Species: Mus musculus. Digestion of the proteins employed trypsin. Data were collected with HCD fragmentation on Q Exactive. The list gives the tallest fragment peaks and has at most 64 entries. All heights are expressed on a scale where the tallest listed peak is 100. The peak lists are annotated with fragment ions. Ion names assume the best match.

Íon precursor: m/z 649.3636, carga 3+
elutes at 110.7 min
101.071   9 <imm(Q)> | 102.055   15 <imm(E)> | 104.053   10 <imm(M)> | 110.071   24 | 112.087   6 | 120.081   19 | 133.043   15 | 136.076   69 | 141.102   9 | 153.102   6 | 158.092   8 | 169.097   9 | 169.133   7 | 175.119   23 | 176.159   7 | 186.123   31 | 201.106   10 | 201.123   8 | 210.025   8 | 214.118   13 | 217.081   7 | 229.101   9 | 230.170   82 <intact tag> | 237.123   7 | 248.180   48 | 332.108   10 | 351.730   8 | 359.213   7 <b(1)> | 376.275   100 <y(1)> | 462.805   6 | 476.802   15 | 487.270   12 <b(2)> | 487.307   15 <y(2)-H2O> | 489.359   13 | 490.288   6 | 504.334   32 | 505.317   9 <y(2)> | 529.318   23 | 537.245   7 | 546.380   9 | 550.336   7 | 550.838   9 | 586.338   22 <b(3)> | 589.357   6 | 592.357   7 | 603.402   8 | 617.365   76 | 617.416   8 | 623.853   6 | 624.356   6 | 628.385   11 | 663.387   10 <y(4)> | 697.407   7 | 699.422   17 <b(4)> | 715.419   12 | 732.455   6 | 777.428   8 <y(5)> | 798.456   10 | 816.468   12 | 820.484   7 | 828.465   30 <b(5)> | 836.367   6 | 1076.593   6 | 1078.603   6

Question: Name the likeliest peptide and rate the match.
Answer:
- (tmt)-EQVLEPMLNGTEK(tmt) (90%)

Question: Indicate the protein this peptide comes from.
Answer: DNA topoisomerase 2-alpha (Top2a, Q01320), residues 936 to 948.

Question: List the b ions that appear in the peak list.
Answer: b1, b2, b3, b4 and b5.

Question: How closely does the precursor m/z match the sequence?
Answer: The mass error is +4.8 ppm, as the calculated m/z is 649.3605.

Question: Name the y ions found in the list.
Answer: y1, y2, y4 and y5.